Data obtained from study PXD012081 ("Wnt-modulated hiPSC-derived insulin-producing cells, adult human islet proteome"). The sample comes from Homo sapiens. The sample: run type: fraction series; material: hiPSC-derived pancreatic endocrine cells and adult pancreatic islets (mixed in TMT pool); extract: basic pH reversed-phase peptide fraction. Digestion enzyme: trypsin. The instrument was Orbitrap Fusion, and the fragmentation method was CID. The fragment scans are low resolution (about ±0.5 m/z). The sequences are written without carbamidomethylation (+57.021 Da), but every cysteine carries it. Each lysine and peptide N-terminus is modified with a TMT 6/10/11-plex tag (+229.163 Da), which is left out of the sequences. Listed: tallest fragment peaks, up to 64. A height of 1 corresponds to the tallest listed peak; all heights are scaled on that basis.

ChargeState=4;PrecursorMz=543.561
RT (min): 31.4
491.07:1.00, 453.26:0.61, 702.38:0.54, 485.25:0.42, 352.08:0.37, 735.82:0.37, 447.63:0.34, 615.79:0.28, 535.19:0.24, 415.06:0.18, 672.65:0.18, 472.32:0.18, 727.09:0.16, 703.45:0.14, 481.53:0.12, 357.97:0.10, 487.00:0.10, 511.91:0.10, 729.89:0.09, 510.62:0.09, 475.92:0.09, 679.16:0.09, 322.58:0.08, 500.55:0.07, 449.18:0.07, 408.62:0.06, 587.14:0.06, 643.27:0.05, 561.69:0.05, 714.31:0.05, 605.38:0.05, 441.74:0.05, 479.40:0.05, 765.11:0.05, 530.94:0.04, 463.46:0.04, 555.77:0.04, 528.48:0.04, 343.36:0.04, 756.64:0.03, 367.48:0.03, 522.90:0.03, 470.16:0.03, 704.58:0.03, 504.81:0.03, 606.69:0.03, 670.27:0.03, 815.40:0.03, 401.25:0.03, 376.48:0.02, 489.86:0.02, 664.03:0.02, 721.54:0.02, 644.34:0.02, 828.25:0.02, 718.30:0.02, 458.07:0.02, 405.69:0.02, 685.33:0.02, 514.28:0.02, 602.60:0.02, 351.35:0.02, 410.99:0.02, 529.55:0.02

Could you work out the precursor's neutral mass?
2170.215 Da, where the mass equals 4 times (m/z − 1.00728).

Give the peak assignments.
* 605.38 = y3 +DNK
* 702.38 = y4 +P
* 352.08 = y4(2+)
* 815.40 = y5 +L
* 615.79 = y7(2+) +GK
* 672.65 = y8(2+) +N
* 729.89 = y9(2+) +N
* 487.00 = y9(3+)
* 510.62 = y10(3+) +A
* 514.28 = b2 +HF
* 643.27 = b3 +E
* 322.58 = b3(2+)
* 714.31 = b4 +A
* 357.97 = b4(2+)
* 415.06 = b5(2+) +N
* 679.16 = b8(2+) +NGK
* 453.26 = b8(3+)
* 735.82 = b9(2+) +L
* 644.34 = b3 isotope
* 703.45 = y4 isotope

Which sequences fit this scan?
HFEANNGKLPDNK 99%

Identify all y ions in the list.
y3, y4, y5, y7, y8, y9 and y10.